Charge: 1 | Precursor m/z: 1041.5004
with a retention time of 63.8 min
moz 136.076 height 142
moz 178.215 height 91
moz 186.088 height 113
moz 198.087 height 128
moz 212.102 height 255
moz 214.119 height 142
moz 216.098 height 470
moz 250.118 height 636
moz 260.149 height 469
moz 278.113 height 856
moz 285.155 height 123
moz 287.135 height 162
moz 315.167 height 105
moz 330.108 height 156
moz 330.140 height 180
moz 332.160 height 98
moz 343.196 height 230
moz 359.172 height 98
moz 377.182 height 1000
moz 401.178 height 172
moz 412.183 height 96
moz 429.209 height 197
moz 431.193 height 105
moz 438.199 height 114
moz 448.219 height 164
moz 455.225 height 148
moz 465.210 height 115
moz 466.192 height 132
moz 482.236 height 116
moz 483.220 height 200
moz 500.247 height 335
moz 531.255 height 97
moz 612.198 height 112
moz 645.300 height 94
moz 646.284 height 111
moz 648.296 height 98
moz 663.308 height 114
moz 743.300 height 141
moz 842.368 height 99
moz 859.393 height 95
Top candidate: NYVANTNVF
Probability: 99%
Formula: C47H68N12O15
Error: +0.4 ppm
Matched intensity: 63%
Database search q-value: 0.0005
Fragment ions:
  278.11 b(2)
  377.18 b(3)
  448.22 b(4)
  663.31 b(6)
  648.30 y(6)-NH3
  431.19 b(4)-NH3
  645.30 b(6)-H2O
  646.28 b(6)-NH3
  859.39 b(8)-NH3
  250.12 a(2)
  186.09 internal-AN
  198.09 internal-NT-H2O
  214.12 internal-NV
  216.10 internal-NT
  285.16 internal-VAN
  287.14 internal-ANT
  315.17 internal-TNV
  330.14 internal-NTN
  401.18 internal-ANTN
  429.21 internal-NTNV
  136.08 imm(Y)

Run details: The sample derives from Homo sapiens. The sample: extract: HLA-I bound peptides (immunoprecipitation). Protease treatment was omitted before the peptides were measured. Precursors were fragmented using HCD; instrument: Orbitrap Fusion Lumos.